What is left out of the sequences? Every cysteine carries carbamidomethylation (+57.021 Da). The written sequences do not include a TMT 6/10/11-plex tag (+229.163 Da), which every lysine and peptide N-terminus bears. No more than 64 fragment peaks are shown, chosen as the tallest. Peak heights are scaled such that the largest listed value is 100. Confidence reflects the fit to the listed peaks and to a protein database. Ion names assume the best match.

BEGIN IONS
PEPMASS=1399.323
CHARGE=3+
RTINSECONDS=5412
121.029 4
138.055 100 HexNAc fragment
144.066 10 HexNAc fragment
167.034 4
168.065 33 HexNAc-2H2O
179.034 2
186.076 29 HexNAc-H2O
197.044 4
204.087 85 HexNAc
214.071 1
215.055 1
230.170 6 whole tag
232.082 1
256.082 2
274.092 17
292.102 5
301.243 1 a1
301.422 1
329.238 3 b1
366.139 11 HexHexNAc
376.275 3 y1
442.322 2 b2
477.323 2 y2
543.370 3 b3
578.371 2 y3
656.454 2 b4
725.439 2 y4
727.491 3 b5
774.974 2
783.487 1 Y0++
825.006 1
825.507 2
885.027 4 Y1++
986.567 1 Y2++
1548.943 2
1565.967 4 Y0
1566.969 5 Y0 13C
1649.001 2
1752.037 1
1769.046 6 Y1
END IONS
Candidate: VLTLANFTTK with an N-glycan of about 2629 Da, composition not settled, taking the precursor as the M+1 isotope peak, probability 0.90

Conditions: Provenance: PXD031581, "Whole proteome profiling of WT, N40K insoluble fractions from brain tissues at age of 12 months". Species of origin: Mus musculus. Sample conditions: run type: fraction series; material: hippocampus; time: 12 months of age; extract: RIPA-insoluble fraction (8 M urea, 2% SDS); tmt mix: wild type and N40K transgenic; fraction: 28. The proteins underwent trypsin digestion. Peptides were fragmented with HCD and the spectra were recorded on Q Exactive HF.